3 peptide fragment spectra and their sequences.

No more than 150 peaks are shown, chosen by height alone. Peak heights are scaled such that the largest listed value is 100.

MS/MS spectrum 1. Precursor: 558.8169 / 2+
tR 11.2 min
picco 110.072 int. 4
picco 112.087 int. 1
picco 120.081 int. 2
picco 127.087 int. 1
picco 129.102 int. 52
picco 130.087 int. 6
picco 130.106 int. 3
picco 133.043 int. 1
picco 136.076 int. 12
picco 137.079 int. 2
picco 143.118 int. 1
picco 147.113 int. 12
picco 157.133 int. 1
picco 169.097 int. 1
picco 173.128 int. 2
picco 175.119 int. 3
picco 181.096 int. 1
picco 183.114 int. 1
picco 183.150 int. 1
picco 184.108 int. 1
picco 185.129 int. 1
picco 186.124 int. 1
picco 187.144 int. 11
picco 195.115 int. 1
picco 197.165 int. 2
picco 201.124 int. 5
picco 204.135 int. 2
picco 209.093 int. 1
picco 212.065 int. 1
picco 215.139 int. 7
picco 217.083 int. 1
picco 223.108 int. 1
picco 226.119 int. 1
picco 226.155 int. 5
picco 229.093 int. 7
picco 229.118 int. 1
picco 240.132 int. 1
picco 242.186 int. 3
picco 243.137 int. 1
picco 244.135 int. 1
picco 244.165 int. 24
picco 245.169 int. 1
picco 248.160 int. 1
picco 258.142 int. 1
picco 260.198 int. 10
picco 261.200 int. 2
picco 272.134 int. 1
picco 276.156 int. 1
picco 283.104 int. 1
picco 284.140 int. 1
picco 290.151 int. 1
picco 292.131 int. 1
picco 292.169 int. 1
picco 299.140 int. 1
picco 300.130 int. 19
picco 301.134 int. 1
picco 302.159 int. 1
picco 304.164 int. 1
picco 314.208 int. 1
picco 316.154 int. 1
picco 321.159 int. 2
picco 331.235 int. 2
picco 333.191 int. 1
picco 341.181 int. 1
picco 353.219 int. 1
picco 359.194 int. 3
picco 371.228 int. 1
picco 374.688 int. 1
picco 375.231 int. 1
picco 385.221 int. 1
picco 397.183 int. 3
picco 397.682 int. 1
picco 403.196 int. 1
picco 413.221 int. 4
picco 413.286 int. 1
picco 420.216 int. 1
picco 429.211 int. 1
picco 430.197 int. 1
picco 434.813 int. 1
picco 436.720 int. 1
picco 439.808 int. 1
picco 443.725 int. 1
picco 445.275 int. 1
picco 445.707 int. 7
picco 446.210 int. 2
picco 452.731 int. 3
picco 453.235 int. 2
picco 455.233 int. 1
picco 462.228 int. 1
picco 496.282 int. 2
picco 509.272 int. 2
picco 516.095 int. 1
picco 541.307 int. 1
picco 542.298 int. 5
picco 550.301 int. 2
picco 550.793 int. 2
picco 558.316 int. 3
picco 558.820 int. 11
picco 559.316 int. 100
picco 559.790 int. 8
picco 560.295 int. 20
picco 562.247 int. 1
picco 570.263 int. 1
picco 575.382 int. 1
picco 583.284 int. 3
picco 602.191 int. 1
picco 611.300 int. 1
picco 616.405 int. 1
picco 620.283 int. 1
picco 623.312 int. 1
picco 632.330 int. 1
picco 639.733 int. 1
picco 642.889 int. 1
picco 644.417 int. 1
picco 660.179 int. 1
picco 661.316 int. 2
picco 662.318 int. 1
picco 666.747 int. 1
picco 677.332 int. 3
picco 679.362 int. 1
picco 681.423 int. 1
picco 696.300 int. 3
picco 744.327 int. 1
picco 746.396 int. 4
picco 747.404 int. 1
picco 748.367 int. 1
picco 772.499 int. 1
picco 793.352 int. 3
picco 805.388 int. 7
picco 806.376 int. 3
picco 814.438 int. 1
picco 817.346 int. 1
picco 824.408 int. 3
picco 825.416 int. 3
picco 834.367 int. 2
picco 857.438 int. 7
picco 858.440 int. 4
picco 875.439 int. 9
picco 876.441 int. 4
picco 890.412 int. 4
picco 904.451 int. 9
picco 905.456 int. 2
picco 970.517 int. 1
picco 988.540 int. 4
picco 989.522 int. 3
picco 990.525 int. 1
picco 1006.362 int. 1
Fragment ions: 147.11 = y1 +K, 260.20 = y2 +I, 375.23 = y3 +D, 746.40 = y7, 875.44 = y8 +E, 988.54 = y9 +L, 242.19 = b2 +KL, 371.23 = b3 +E, 258.14 = b5 2+ +GS, 857.44 = b8 +IND, 970.52 = b9 +I, 129.10 = y1-H2O, 130.09 = y1-NH3, 353.22 = b3-H2O, 420.22 = b8-H2O 2+, 550.30 = p-NH3 2+, 558.82 = p 2+, 130.11 = y1-H2O isotope, 261.20 = y2 isotope, 747.40 = y7 isotope, 858.44 = b8 isotope, 876.44 = y8 isotope
Proposed sequence: KLEGSINDIK
Probability correct: 99%
Other candidates: nothing close
Formula: C48H85N13O17; Bond coverage: 7 of 9; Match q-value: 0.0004

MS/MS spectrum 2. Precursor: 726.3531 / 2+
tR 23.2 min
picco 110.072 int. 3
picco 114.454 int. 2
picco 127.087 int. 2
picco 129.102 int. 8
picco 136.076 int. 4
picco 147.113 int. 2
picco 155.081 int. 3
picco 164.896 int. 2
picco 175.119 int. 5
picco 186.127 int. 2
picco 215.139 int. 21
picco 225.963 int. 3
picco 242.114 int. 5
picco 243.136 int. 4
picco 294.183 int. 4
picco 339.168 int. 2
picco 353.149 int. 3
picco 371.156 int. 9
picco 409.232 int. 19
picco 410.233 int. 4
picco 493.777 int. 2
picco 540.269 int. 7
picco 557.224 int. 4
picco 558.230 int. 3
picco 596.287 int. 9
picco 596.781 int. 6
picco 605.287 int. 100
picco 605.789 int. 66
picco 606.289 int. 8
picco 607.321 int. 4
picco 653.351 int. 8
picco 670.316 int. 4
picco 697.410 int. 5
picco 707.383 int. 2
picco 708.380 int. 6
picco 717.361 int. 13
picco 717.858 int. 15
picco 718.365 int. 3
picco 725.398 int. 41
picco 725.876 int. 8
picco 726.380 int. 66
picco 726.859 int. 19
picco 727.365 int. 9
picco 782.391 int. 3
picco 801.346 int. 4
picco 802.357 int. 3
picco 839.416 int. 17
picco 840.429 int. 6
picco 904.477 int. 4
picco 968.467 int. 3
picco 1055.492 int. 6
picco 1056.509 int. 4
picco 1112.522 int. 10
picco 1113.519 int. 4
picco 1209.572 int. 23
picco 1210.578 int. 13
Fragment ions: 175.12 = y1 +R, 409.23 = y3 +PH, 540.27 = y4 +M, 653.35 = y5 +L, 782.39 = y6 +E, 839.42 = y7 +G, 968.47 = y8 +E, 1055.49 = y9 +S, 1112.52 = y10 +G, 1209.57 = y11 +P, 605.29 = y11 2+, 243.14 = b2 +EI, 670.32 = b7, 596.29 = y11-H2O 2+, 596.78 = y11-NH3 2+, 215.14 = a2, 717.36 = p-H2O 2+, 127.09 = internal PG-CO, 155.08 = internal PG, 242.11 = internal PGS, 371.16 = internal PGSE, 557.22 = internal PGSEGE, 110.07 = immonium H, 410.23 = y3 isotope, 558.23 = internal PGSEGE isotope, 605.79 = y11 2+ isotope, 606.29 = y11 2+ 2nd isotope, 717.86 = p-H2O 2+ isotope, 718.37 = p-H2O 2+ 2nd isotope, 1113.52 = y10 isotope, 1210.58 = y11 isotope
Proposed sequence: EIPGSEGELMPHR
Probability correct: 99%
Other candidates: nothing close
Formula: C61H98N18O21S; Bond coverage: 10 of 12; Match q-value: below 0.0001

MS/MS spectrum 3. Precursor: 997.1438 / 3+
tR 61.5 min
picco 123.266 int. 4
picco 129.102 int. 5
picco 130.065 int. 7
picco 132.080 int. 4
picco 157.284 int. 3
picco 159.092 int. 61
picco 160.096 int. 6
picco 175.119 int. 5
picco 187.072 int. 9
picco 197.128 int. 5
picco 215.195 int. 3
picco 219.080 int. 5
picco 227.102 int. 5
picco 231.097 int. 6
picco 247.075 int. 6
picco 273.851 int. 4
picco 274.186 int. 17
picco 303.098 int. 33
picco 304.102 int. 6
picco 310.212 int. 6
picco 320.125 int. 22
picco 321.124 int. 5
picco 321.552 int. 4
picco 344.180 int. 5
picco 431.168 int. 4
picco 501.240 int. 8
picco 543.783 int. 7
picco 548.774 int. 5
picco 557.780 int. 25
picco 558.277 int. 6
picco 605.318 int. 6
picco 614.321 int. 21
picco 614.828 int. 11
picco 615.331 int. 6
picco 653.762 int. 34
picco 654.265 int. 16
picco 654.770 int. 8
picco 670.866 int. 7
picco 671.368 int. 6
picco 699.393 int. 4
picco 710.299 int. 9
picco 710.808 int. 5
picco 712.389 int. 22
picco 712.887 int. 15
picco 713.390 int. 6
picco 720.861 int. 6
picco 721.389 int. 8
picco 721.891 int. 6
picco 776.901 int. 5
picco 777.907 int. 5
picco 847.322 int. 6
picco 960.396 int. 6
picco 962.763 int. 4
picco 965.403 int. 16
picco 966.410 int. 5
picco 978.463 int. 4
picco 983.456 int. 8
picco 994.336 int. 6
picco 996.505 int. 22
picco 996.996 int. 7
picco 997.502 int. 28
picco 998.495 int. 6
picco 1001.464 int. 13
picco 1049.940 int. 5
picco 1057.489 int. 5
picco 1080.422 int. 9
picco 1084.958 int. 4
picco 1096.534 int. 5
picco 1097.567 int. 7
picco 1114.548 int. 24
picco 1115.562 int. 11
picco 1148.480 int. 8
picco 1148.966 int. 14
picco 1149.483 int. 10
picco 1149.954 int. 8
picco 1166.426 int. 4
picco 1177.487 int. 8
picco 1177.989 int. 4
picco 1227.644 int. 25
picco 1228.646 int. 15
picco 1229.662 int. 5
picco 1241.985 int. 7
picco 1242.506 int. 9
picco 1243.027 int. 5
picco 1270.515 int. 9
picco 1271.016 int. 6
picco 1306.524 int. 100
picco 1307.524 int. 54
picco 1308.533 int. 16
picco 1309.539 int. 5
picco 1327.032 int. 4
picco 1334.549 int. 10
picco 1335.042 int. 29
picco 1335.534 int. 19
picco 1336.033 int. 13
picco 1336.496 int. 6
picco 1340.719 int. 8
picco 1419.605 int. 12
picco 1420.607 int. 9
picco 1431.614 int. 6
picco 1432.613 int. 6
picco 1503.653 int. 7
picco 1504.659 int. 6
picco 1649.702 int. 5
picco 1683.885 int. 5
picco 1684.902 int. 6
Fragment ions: 175.12 = y1 +R, 274.19 = y2 +V, 965.40 = y8, 1080.42 = y9 +D, 1306.52 = y11 +PE, 653.76 = y11 2+, 1419.61 = y12 +L, 710.30 = y12 2+, 1649.70 = y14 +TE, 1001.46 = b9, 501.24 = b9 2+, 1114.55 = b10 +L, 557.78 = b10 2+, 1227.64 = b11 +L, 614.32 = b11 2+, 1340.72 = b12 +I, 670.87 = b12 2+, 721.39 = b13 2+ +T, 1683.89 = b15 +EL, 983.46 = b9-H2O, 1096.53 = b10-H2O, 548.77 = b10-H2O 2+, 605.32 = b11-H2O 2+, 712.39 = b13-H2O 2+, 776.90 = b14-H2O 2+, 227.10 = internal PE, 231.10 = internal TE, 344.18 = internal ITE, 558.28 = b10 2+ isotope, 614.83 = b11 2+ isotope, 615.33 = b11 2+ 2nd isotope, 654.27 = y11 2+ isotope, 654.77 = y11 2+ 2nd isotope, 671.37 = b12 2+ isotope, 712.89 = b13-H2O 2+ isotope, 713.39 = b13-H2O 2+ 2nd isotope, 721.89 = b13 2+ isotope, 966.41 = y8 isotope, 1228.65 = b11 isotope, 1307.52 = y11 isotope, 1308.53 = y11 2nd isotope, 1309.54 = y11 3rd isotope, 1420.61 = y12 isotope, 1684.90 = b15 isotope
Proposed sequence: EQSLHYGSVLLITELPEDGC(cam)TEEDVR
Probability correct: 90%
Other candidates: nothing close
Formula: C127H201N33O48S; Bond coverage: 11 of 25; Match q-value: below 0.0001

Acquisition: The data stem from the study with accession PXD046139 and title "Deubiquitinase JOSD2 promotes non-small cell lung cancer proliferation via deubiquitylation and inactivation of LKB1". Species: Homo sapiens. The sample: material: cell lysate affinity pull-down. The enzyme used for digestion was trypsin. MS instrument: Q Exactive Plus | fragmentation: HCD.